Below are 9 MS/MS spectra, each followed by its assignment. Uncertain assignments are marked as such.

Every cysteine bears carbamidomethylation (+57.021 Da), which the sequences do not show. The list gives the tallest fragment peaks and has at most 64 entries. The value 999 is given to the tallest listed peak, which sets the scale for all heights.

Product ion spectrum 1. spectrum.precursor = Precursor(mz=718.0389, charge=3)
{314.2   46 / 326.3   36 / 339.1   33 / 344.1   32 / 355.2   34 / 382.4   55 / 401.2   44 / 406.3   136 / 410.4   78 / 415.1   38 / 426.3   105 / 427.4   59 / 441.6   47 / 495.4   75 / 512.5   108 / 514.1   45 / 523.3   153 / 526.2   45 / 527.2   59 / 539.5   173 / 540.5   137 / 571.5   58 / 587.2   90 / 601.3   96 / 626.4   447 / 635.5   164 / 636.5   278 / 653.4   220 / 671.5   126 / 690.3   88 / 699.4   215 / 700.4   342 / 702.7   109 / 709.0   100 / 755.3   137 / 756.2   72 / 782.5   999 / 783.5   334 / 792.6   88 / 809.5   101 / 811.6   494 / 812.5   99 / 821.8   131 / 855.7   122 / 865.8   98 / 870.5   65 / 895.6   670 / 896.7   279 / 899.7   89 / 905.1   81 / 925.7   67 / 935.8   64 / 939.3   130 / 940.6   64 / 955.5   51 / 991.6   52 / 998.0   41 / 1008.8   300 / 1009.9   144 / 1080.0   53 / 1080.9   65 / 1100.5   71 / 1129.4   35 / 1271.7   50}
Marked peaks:
314.2 → y2 +ER[Label:13C(6)15N(4)]
401.2 → y3 +S
514.1 → y4 +L
601.3 → y5 +S
811.6 → y7 +PL
406.3 → y7++
939.3 → y9 +GA
699.4 → y13++
855.7 → y16++ +QAI
905.1 → y17++ +V
344.1 → b3 +DDI
755.3 → b7
1100.5 → b10 +TDE
671.5 → b13++ +LGA
690.3 → y13-H2O++
782.5 → y15-H2O++
756.2 → b7 M+1
812.5 → y7 M+1
Assignment: DDIVQAITDELGAPLSLSER[Label:13C(6)15N(4)]
Probability correct: 99%

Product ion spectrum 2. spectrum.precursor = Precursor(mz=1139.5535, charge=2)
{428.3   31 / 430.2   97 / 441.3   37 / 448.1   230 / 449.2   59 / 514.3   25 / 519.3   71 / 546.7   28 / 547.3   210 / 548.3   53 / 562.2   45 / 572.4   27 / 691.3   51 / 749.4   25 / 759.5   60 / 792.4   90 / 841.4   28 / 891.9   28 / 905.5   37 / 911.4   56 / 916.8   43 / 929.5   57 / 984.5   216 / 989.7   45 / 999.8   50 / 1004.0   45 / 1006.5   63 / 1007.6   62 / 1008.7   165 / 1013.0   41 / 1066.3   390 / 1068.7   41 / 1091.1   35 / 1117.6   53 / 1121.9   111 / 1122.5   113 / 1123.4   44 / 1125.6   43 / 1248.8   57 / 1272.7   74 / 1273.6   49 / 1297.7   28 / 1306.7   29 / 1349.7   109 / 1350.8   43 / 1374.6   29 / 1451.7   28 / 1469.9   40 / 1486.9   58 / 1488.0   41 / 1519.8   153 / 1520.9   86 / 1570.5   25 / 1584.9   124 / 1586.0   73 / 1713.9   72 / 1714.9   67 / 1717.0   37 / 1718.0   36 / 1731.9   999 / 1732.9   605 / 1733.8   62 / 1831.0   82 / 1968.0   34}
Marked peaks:
562.2 → y4
691.3 → y5 +E
792.4 → y6 +T
905.5 → y7 +L
1006.5 → y8 +T
1248.8 → y10 +IE
1349.7 → y11 +T
1519.8 → y13 +GI
1731.9 → y15 +PD
1831.0 → y16 +V
1968.0 → y17 +H
984.5 → y17++
448.1 → b3 +FYH
547.3 → b4 +V
759.5 → b6 +PD
929.5 → b8 +GI
572.4 → b10++ +TI
1272.7 → b11 +E
1486.9 → b13 +TL
1717.0 → b15 +TE
1008.7 → b17++ +K[Label:13C(6)15N(2)]Y
1117.6 → y9-H2O
1713.9 → y15-H2O
430.2 → b3-H2O
911.4 → b8-H2O
1125.6 → b10-H2O
519.3 → a4
1066.3 → y18++ or b18++
449.2 → b3 M+1
548.3 → b4 M+1
1273.6 → b11 M+1
1350.8 → y11 M+1
1488.0 → b13 M+1
1520.9 → y13 M+1
1718.0 → b15 M+1
1732.9 → y15 M+1
Assignment: FYHVPDGITIETLTEK[Label:13C(6)15N(2)]YDE
Probability correct: 99%

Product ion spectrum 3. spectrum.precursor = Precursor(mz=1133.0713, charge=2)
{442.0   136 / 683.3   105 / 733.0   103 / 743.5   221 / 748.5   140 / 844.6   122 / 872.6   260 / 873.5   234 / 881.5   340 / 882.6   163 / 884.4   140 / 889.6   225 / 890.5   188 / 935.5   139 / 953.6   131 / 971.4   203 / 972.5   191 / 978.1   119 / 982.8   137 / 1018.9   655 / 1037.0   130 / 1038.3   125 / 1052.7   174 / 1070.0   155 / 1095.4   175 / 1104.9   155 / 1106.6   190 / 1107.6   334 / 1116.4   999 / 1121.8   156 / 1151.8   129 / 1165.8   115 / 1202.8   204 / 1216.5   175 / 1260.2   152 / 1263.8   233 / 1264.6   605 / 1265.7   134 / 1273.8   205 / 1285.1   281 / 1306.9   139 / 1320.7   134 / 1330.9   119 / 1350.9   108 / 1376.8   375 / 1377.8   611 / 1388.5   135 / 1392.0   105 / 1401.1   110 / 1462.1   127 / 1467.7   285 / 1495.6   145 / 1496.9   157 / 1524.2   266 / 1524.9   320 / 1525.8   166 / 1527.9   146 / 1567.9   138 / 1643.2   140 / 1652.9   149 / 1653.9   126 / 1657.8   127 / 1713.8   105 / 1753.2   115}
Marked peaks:
889.6 → y7
743.5 → b6
872.6 → b7 +E
1263.8 → b10 +VYE
1376.8 → b11 +I
953.6 → b8-H2O
844.6 → a7
Assignment: R[Label:13C(6)15N(4)]FNVSEEVYEIFQNTMLK[Label:13C(6)15N(2)]
Probability correct: 25%

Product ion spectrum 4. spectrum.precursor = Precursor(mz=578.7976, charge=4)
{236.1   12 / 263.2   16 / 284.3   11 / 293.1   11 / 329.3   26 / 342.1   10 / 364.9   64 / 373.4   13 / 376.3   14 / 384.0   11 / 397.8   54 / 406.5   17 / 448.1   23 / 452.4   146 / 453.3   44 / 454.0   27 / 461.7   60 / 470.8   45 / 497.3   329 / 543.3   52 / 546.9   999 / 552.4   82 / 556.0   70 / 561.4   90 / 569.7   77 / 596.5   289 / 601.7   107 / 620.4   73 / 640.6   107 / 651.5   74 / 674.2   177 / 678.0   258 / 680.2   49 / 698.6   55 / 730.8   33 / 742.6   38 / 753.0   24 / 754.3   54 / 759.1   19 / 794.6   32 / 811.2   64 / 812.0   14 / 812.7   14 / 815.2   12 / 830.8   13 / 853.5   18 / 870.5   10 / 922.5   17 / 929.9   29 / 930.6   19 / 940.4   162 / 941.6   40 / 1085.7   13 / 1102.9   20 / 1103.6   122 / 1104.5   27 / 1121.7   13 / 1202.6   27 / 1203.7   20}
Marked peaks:
329.3 → y5++
794.6 → y6 +H
397.8 → y6++
461.7 → y7++ +Q
497.3 → y8++ +A
546.9 → y9++ +V
364.9 → y9+++
596.5 → y10++ +V
678.0 → y11++ +Y
452.4 → y11+++
742.6 → y12++ +E
640.6 → y16+++
674.2 → y17+++ +T
561.4 → b9++
543.3 → y4-NH3
940.4 → b8-H2O
1103.6 → b9-H2O
552.4 → b9-H2O++
1202.6 → b10-H2O
601.7 → b10-H2O++
651.5 → b11-H2O++
941.6 → b8-H2O M+1
1203.7 → b10-H2O M+1
Assignment: EYTGK[Label:13C(6)15N(2)]ELEYVVAQHPFLDR[Label:13C(6)15N(4)]
Probability correct: 99%

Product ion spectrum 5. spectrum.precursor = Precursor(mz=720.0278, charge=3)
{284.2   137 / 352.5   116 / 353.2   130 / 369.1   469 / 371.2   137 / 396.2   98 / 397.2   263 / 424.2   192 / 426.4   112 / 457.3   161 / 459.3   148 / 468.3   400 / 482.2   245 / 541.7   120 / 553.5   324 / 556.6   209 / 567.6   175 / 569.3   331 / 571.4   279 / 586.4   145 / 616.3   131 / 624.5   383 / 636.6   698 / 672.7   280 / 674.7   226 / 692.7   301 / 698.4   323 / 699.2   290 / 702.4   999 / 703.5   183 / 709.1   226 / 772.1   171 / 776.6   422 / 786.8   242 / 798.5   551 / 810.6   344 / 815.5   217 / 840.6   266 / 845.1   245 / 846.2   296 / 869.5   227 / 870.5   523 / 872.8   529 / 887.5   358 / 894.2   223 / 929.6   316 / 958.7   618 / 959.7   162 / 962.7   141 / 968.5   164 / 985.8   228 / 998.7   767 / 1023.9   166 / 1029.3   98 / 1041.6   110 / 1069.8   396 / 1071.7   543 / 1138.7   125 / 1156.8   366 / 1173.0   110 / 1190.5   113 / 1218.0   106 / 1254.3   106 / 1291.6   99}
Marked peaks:
397.2 → y3 +PDR[Label:13C(6)15N(4)]
468.3 → y4 +A
569.3 → y5 +T
815.5 → y7 +VF
636.6 → y11++
692.7 → y12++ +I
887.5 → b8
672.7 → b12++
846.2 → b15++ +VFT
459.3 → b4-NH3
869.5 → b8-H2O
870.5 → b8-NH3
872.8 → b16-H2O++
Assignment: EQAFIANIPTEEVFTAPDR[Label:13C(6)15N(4)]
Probability correct: 90%

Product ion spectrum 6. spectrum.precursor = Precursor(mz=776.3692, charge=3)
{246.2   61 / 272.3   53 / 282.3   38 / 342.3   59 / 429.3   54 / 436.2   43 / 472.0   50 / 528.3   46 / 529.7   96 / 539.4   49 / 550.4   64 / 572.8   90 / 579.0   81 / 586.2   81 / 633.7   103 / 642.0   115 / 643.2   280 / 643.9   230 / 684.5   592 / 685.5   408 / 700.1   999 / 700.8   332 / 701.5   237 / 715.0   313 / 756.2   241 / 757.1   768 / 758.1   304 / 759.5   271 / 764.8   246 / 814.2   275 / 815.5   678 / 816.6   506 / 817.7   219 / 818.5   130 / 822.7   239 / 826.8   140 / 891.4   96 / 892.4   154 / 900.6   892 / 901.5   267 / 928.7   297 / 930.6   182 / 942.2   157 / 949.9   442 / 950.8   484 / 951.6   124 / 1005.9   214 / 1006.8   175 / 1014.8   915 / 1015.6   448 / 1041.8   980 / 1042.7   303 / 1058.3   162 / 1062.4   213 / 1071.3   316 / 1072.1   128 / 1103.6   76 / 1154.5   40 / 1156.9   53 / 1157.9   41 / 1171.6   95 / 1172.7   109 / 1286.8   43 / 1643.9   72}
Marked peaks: nothing assigned
Assignment: unknown

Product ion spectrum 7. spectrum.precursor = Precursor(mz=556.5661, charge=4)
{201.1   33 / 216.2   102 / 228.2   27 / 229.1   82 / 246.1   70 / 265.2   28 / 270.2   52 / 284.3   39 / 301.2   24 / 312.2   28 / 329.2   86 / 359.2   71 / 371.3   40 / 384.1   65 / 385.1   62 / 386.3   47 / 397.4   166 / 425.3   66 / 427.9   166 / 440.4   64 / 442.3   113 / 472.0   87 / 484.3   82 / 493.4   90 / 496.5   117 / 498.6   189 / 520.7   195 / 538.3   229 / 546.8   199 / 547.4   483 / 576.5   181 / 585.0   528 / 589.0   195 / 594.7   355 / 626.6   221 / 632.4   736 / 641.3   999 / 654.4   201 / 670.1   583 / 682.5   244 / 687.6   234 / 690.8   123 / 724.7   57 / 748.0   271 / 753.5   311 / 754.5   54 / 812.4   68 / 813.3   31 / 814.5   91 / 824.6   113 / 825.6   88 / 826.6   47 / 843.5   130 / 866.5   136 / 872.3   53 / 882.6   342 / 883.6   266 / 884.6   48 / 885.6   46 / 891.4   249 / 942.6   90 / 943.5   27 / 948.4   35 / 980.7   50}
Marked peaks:
632.4 → y5
882.6 → y7 +IH
585.0 → y10++ +QSA
641.3 → y11++ +L
748.0 → y13++ +NV
812.4 → y14++ +E
891.4 → y16++ +GT
594.7 → y16+++
948.4 → y17++ +I
670.1 → y18+++ +I
216.2 → b2 +TN
329.2 → b3 +I
442.3 → b4 +I
843.5 → b8
942.6 → b9 +V
312.2 → b3-NH3
425.3 → b4-NH3
301.2 → a3
690.8 → y12++ or b19+++
943.5 → b9 M+1
Assignment: TNIIGTENVLQSAIHQNVK[Label:13C(6)15N(2)]K[Label:13C(6)15N(2)]
Probability correct: 99%

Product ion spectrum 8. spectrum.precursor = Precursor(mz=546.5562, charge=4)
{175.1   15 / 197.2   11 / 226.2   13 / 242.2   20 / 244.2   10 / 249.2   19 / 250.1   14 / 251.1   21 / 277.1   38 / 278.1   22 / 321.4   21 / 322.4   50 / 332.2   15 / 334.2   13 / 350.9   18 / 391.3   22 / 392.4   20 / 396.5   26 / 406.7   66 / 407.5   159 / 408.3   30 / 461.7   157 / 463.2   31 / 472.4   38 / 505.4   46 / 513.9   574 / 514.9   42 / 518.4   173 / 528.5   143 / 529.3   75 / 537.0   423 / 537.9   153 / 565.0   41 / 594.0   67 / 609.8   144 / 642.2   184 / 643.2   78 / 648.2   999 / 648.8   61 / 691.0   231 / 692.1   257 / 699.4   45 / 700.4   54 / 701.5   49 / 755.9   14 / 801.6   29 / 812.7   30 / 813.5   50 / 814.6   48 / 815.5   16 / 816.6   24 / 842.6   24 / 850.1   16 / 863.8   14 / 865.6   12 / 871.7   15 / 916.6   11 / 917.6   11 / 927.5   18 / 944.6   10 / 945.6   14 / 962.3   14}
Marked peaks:
594.0 → y11++
692.1 → y13++ +PV
461.7 → y13+++
609.8 → y17+++
648.2 → y18+++ +D
691.0 → y19+++ +K
801.6 → b7
Assignment: IKDTTNKPVDTSRPTVVSPK
Probability correct: 90%

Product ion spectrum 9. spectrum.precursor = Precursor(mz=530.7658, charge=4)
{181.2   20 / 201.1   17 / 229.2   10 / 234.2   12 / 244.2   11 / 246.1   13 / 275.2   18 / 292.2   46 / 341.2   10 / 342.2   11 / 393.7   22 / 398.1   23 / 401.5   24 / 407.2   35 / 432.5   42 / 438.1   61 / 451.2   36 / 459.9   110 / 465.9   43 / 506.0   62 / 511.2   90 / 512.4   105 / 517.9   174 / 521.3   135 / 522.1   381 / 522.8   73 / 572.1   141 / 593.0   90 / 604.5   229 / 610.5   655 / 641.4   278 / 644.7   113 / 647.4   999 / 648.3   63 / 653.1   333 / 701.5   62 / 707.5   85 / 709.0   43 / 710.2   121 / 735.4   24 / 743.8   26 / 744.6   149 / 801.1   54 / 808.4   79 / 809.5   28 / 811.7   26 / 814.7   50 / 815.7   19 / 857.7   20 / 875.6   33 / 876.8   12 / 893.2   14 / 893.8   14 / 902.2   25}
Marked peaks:
808.4 → y6
744.6 → y11++
801.1 → y12++ +L
572.1 → y13+++ +L
610.5 → y14+++ +D
653.1 → y15+++ +Q
292.2 → b2 +YQ
407.2 → b3 +D
593.0 → b9++
521.3 → b12+++ +QTF
604.5 → y14-H2O+++
707.5 → y5 or b11++
809.5 → y6 M+1
Assignment: YQDLLDK[Label:13C(6)15N(2)]YHQTFQNYK[Label:13C(6)15N(2)]
Probability correct: 99%

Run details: The analysed material came from Staphylococcus aureus subsp. aureus str. Newman. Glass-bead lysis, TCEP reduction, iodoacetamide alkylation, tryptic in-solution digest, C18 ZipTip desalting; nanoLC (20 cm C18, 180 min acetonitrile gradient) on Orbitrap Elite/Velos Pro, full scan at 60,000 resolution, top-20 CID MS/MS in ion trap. Protease: trypsin. Fragments were measured at unit resolution, so match them within 0.5 m/z.